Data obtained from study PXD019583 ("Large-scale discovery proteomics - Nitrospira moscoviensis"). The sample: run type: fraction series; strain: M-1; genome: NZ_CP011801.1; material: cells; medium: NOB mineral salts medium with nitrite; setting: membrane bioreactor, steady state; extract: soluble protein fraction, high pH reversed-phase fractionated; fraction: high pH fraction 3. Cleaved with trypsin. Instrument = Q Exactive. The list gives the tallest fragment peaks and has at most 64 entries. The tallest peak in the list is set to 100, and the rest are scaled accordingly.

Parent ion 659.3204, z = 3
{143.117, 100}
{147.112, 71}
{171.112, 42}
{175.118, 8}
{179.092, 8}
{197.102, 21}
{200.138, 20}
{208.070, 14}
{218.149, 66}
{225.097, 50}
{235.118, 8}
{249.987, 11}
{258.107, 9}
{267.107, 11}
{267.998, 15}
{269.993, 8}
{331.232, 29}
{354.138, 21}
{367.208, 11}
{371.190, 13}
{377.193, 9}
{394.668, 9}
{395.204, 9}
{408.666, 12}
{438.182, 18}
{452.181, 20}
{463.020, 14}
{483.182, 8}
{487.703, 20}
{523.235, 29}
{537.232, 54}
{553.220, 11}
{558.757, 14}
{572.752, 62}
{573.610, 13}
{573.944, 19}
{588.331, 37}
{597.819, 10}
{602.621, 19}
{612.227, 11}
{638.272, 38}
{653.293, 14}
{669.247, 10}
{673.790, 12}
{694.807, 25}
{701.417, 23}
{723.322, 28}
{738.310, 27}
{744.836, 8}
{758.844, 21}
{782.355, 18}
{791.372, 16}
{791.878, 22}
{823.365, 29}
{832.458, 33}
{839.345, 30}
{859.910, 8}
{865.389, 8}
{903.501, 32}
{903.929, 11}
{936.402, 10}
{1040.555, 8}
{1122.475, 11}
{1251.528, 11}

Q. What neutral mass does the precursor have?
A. 1974.939 Da, from (m/z − 1.00728) × 3.

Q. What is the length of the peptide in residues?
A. 19 residues in total.

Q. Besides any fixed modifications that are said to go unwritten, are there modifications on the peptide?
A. Negative.

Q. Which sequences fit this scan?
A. AVSHEEEGPHAMLGAELAK
How sure: 0.99

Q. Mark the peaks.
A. 147.112 -> y1 +K, 218.149 -> y2 +A, 331.232 -> y3 +L, 588.331 -> y6 +GAE, 701.417 -> y7 +L, 832.458 -> y8 +M, 903.501 -> y9 +A, 1040.555 -> y10 +H, 597.819 -> y12++ +GP, 791.372 -> y15++ +EEE, 859.910 -> y16++ +H, 573.610 -> y16+++, 602.621 -> y17+++ +S, 171.112 -> b2 +AV, 395.204 -> b4 +SH, 653.293 -> b6 +EE, 839.345 -> b8 +EG, 936.402 -> b9 +P, 537.232 -> b10++ +H, 572.752 -> b11++ +A, 638.272 -> b12++ +M, 694.807 -> b13++ +L, 723.322 -> b14++ +G, 758.844 -> b15++ +A, 823.365 -> b16++ +E, 200.138 -> y2-H2O, 377.193 -> b4-H2O, 143.117 -> a2, 367.208 -> a4, 197.102 -> int SH-CO, 225.097 -> int SH, 235.118 -> int PH, 258.107 -> int GAE, 267.107 -> int HE, 354.138 -> int SHE, 371.190 -> int LGAE, 483.182 -> int SHEE, 573.944 -> y16+++ M+1, 791.878 -> y15++ M+1